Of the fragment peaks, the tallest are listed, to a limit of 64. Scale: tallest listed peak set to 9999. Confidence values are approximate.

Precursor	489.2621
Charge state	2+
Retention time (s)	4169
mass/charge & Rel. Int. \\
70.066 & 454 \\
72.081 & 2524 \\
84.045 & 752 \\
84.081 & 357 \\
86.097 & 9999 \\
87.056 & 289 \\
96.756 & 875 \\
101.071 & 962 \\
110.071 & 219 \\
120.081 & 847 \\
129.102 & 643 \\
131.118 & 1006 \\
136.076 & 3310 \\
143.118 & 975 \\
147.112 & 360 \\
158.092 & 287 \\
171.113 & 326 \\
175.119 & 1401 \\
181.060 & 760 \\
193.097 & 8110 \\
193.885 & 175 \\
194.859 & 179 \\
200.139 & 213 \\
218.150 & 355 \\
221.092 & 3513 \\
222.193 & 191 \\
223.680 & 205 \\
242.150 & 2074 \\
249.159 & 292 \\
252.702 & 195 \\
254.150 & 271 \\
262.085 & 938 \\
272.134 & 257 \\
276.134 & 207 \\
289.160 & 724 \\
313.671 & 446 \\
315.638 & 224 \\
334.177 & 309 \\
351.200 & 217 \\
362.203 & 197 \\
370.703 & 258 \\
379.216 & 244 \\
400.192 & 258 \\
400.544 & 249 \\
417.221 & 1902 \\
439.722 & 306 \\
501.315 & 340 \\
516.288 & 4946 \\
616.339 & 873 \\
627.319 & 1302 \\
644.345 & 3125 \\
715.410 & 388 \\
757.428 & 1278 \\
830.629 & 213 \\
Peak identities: 175.119 = y1, 289.160 = y2, 417.221 = y3, 516.288 = y4, 644.345 = y5, 757.428 = y6, 379.216 = y6++, 221.092 = b2, 334.177 = b3, 158.092 = y1-NH3, 272.134 = y2-NH3, 400.192 = y3-NH3, 627.319 = y5-NH3, 370.703 = y6-NH3++, 193.097 = a2, 242.150 = int. LQ, 72.081 = imm V, 84.045 = imm Q-NH3, 86.097 = imm L/I, 87.056 = imm N, 101.071 = imm Q, 136.076 = imm Y
Call: GYLQVQNR
Assignment confidence: 0.99
Modified residues: none | Elemental formula: C42H68N14O13 | Theoretical neutral mass: 976.5090 Da | Explained intensity: 78% | Bonds covered: 6 of 7 | Measured neutral mass: 976.510 Da | Order not shown by the fragments: G1-Y2

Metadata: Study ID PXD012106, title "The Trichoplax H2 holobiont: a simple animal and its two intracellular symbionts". Organism of origin: Trichoplax sp. H2. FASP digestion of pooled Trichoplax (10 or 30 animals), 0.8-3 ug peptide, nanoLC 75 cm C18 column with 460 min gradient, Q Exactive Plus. Recorded for this sample: material: whole animals. The proteins underwent trypsin digestion. The peptide ions were fragmented by HCD.